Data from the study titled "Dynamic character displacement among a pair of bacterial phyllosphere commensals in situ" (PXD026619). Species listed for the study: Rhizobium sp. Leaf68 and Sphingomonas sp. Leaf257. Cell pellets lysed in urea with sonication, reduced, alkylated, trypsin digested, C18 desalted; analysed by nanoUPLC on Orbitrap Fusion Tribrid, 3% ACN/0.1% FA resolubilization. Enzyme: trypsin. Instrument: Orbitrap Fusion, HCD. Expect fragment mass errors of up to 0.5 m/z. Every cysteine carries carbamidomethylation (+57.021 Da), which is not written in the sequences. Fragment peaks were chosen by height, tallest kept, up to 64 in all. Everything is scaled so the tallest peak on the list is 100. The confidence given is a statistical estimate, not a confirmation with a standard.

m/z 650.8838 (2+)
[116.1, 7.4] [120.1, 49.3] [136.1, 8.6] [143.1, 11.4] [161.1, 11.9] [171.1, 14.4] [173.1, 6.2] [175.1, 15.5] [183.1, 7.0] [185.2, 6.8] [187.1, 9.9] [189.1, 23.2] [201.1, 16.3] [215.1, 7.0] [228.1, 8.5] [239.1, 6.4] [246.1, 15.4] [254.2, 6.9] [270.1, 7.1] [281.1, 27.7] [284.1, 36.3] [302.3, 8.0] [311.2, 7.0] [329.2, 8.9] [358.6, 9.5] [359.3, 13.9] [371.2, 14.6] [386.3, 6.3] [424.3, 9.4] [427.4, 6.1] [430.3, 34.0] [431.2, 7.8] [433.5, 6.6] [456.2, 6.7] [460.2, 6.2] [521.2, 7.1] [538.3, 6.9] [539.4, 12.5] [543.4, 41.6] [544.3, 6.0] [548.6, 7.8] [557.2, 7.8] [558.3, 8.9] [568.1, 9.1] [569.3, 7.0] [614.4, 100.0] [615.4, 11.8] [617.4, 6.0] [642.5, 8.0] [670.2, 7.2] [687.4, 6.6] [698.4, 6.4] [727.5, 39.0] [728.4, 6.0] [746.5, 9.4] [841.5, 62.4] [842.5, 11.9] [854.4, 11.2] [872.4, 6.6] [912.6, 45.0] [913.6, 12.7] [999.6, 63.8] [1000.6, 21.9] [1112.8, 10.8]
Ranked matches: {"STLSANLAIALAR": 0.99}
Elemental formula: C56H101N17O18
Theoretical neutral mass: 1299.7510 Da
Neutral mass: 1299.753 Da
Ion assignments: 161.1 -> a2 | 171.1 -> b2-18 | 175.1 -> y1 | 189.1 -> b2 | 228.1 -> y2-18 | 246.1 -> y2 | 284.1 -> b3-18 | 302.3 -> b3 | 359.3 -> y3 | 371.2 -> b4-18 | 430.3 -> y4 | 431.2 -> y4 iso1 | 460.2 -> b5 | 543.4 -> y5 | 544.3 -> y5 iso1 | 614.4 -> y6 | 615.4 -> y6 iso1 | 687.4 -> b7 | 727.5 -> y7 | 728.4 -> y7 iso1 | 841.5 -> y8 | 842.5 -> y8 iso1 | 854.4 -> b9-17 | 912.6 -> y9 | 913.6 -> y9 iso1 | 999.6 -> y10 | 1000.6 -> y10 iso1 | 1112.8 -> y11